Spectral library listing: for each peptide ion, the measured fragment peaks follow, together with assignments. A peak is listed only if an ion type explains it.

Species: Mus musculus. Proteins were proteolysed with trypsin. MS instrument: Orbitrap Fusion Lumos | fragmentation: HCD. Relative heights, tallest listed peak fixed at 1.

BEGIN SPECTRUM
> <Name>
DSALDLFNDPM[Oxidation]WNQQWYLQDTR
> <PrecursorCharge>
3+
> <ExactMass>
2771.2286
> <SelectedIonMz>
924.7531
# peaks
m/z 120.0813 intensité 0.05 "imm F";
m/z 136.0758 intensité 0.05 "imm Y";
m/z 159.0924 intensité 0.24 "imm W";
m/z 175.1196 intensité 0.09 "y1";
m/z 185.0566 intensité 0.14 "b2-H2O";
m/z 203.0672 intensité 0.06 "b2";
m/z 229.1188 intensité 0.06 "internal LD";
m/z 245.0958 intensité 0.12 "internal PM[Oxidation]";
m/z 256.0938 intensité 0.61 "b3-H2O";
m/z 274.1043 intensité 0.32 "b3";
m/z 276.1677 intensité 0.48 "y2";
m/z 300.1560 intensité 0.12 "internal ALD";
m/z 369.1776 intensité 0.07 "b4-H2O";
m/z 377.1448 intensité 0.05 "internal FND";
m/z 387.1885 intensité 0.23 "b4";
m/z 391.1950 intensité 0.31 "y3";
m/z 431.1776 intensité 0.07 "internal PM[Oxidation]W";
m/z 484.2062 intensité 0.20 "b5-H2O";
m/z 490.2331 intensité 0.05 "internal DLFN";
m/z 502.2168 intensité 0.39 "b5";
m/z 519.2547 intensité 0.46 "y4";
m/z 545.2182 intensité 0.09 "internal PM[Oxidation]WN";
m/z 597.2929 intensité 0.13 "b6-H2O";
m/z 615.3027 intensité 0.27 "b6";
m/z 632.3397 intensité 0.59 "y5";
m/z 673.2803 intensité 0.08 "internal PM[Oxidation]WNQ";
m/z 744.3646 intensité 0.07 "b7-H2O";
m/z 762.3724 intensité 0.16 "b7";
m/z 795.4030 intensité 0.97 "y6";
m/z 801.3334 intensité 0.10 "internal PM[Oxidation]WNQQ";
m/z 859.4080 intensité 0.18 "y13-CH4SO++";
m/z 876.4171 intensité 0.06 "b8";
m/z 882.8964 intensité 0.21 "y13-NH3++";
m/z 891.4105 intensité 0.56 "y13++";
m/z 948.9153 intensité 0.06 "y14++";
m/z 981.4833 intensité 1.00 "y7";
m/z 991.4449 intensité 0.14 "b9";
m/z 1070.9730 intensité 0.08 "y16-NH3++";
m/z 1071.4606 intensité 0.07 "b10-NH3";
m/z 1079.4806 intensité 0.06 "y16++";
m/z 1092.5219 intensité 0.10 "y8-NH3";
m/z 1109.5436 intensité 0.50 "y8";
m/z 1220.5758 intensité 0.09 "y9-NH3";
m/z 1235.5248 intensité 0.06 "b11";
m/z 1237.5970 intensité 0.26 "y9";
m/z 1334.6118 intensité 0.07 "y10-NH3";
m/z 1351.6448 intensité 0.30 "y10";
m/z 1520.7053 intensité 0.05 "y11-NH3";
m/z 1537.7206 intensité 0.15 "y11"
END SPECTRUM
How sure: secure

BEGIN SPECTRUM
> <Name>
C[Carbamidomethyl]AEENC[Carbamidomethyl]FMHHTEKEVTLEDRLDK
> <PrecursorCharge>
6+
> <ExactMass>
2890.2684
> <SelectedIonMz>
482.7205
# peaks
m/z 110.0716 intensité 0.41 "imm H";
m/z 120.0813 intensité 0.87 "imm F";
m/z 129.1029 intensité 0.81 "y1-H2O";
m/z 130.0868 intensité 0.39 "y1-NH3";
m/z 133.0438 intensité 0.70 "a1";
m/z 147.1134 intensité 0.45 "y1";
m/z 187.1454 intensité 0.50 "internal TL-CO";
m/z 201.1235 intensité 0.24 "internal VT";
m/z 204.0809 intensité 0.74 "a2";
m/z 215.1392 intensité 0.26 "internal TL";
m/z 232.0759 intensité 0.63 "b2";
m/z 269.1057 intensité 0.32 "internal MH";
m/z 323.6817 intensité 0.43 "y5++";
m/z 361.1197 intensité 0.95 "b3";
m/z 379.1970 intensité 0.20 "y6-H2O++";
m/z 388.2001 intensité 0.48 "y6++";
m/z 444.7446 intensité 0.75 "y7++";
m/z 449.2472 intensité 0.19 "y11+++";
m/z 490.1619 intensité 0.33 "b4";
m/z 495.2701 intensité 0.75 "y8++";
m/z 496.2518 intensité 0.58 "internal HTEK";
m/z 500.2492 intensité 0.17 "internal DRLD";
m/z 544.8078 intensité 0.36 "y9++";
m/z 571.6323 intensité 0.26 "y14+++";
m/z 604.2014 intensité 0.19 "b5";
m/z 609.3262 intensité 0.24 "y10++";
m/z 617.3218 intensité 0.55 "y15+++";
m/z 646.3525 intensité 0.39 "y5";
m/z 661.0009 intensité 0.23 "y16+++";
m/z 673.3735 intensité 0.17 "y11++";
m/z 757.3872 intensité 0.20 "y6-H2O";
m/z 775.3948 intensité 1.00 "y6";
m/z 856.9456 intensité 0.21 "y14++";
m/z 888.4855 intensité 0.45 "y7";
m/z 989.5328 intensité 0.34 "y8"
END SPECTRUM
How sure: secure

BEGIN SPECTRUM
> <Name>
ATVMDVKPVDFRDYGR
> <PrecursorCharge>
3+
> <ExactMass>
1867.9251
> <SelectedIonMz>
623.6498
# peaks
m/z 120.0806 intensité 0.07 "imm F";
m/z 136.0752 intensité 0.04 "imm Y";
m/z 145.0970 intensité 0.08 "a2";
m/z 155.0814 intensité 0.04 "b2-H2O";
m/z 173.0912 intensité 0.12 "b2";
m/z 173.1282 intensité 0.08 "internal TV-CO";
m/z 201.1231 intensité 0.04 "internal TV";
m/z 254.1503 intensité 0.18 "b3-H2O";
m/z 395.2021 intensité 0.09 "y3";
m/z 407.2049 intensité 1.00 "y6++";
m/z 533.2654 intensité 0.12 "y13+++";
m/z 562.7808 intensité 0.23 "y9++";
m/z 566.2885 intensité 0.25 "y14+++";
m/z 599.9725 intensité 0.08 "y15+++";
m/z 600.3073 intensité 0.13 "y15+++ 13C";
m/z 626.8266 intensité 0.20 "y10++";
m/z 676.3633 intensité 0.26 "y11++";
m/z 733.8770 intensité 0.43 "y12++";
m/z 799.3958 intensité 0.57 "y13++";
m/z 848.9291 intensité 0.19 "y14++";
m/z 849.4299 intensité 0.23 "y14++ 13C";
m/z 1056.5474 intensité 0.16 "b10"
END SPECTRUM
How sure: secure

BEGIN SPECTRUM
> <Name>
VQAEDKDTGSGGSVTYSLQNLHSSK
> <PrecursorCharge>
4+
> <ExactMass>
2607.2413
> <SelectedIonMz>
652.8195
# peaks
m/z 129.1020 intensité 0.16 "y1-H2O";
m/z 136.0762 intensité 0.27 "imm Y";
m/z 147.1133 intensité 0.13 "y1";
m/z 211.1084 intensité 0.36 "b2-NH3";
m/z 228.1349 intensité 0.84 "b2";
m/z 234.1447 intensité 0.12 "y2";
m/z 321.1772 intensité 0.32 "y3";
m/z 458.2374 intensité 0.30 "y4";
m/z 507.2705 intensité 0.14 "y9++";
m/z 588.8101 intensité 0.14 "y10++";
m/z 589.3080 intensité 0.16 "y10++ 13C";
m/z 639.3339 intensité 0.42 "y11++";
m/z 685.3701 intensité 0.39 "y6";
m/z 688.8633 intensité 0.13 "y12++";
m/z 789.3895 intensité 0.34 "y15++";
m/z 794.3825 intensité 1.00 "y23+++";
m/z 813.4349 intensité 0.37 "y7";
m/z 832.9032 intensité 0.15 "y16++";
m/z 837.0714 intensité 0.17 "y24+++";
m/z 926.5231 intensité 0.28 "y8";
m/z 969.4534 intensité 0.15 "y19++";
m/z 1013.5445 intensité 0.63 "y9";
m/z 1176.6094 intensité 0.36 "y10";
m/z 1277.6508 intensité 0.31 "y11"
END SPECTRUM
How sure: secure

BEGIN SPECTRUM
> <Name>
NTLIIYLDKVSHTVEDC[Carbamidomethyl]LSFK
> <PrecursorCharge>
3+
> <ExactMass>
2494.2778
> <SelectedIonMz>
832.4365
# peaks
m/z 110.0711 intensité 0.05 "imm H";
m/z 120.0809 intensité 0.12 "imm F";
m/z 129.1021 intensité 0.08 "y1-H2O";
m/z 136.0755 intensité 0.06 "imm Y";
m/z 147.1124 intensité 0.09 "y1";
m/z 188.1026 intensité 0.22 "a2";
m/z 198.0873 intensité 0.11 "b2-H2O";
m/z 199.1809 intensité 0.08 "internal LI-CO";
m/z 216.0986 intensité 0.49 "b2";
m/z 227.1756 intensité 0.11 "internal LI";
m/z 294.1836 intensité 0.07 "y2";
m/z 301.1864 intensité 0.17 "a3";
m/z 311.1716 intensité 0.21 "b3-H2O";
m/z 329.1828 intensité 0.57 "b3";
m/z 425.2382 intensité 0.08 "b4-NH3";
m/z 442.2681 intensité 0.35 "b4";
m/z 555.3522 intensité 0.09 "b5";
m/z 654.3272 intensité 0.13 "y5";
m/z 711.3512 intensité 0.07 "y12++";
m/z 775.3920 intensité 0.17 "y13++";
m/z 826.4352 intensité 0.14 "p-H2O+++";
m/z 826.7655 intensité 0.32 "p-NH3+++";
m/z 889.4470 intensité 0.27 "y15++";
m/z 898.4080 intensité 0.15 "y7";
m/z 970.9788 intensité 0.58 "y16++";
m/z 971.4822 intensité 0.75 "y16++ 13C";
m/z 997.4736 intensité 0.14 "y8";
m/z 1018.5129 intensité 0.14 "y17-H2O++";
m/z 1027.5184 intensité 1.00 "y17++";
m/z 1075.0565 intensité 0.10 "y18-H2O++";
m/z 1084.0674 intensité 0.75 "y18++";
m/z 1098.5177 intensité 0.12 "y9";
m/z 1140.6039 intensité 0.30 "y19++";
m/z 1141.1049 intensité 0.48 "y19++ 13C";
m/z 1235.5634 intensité 0.10 "y10";
m/z 1322.5958 intensité 0.15 "y11"
END SPECTRUM
How sure: secure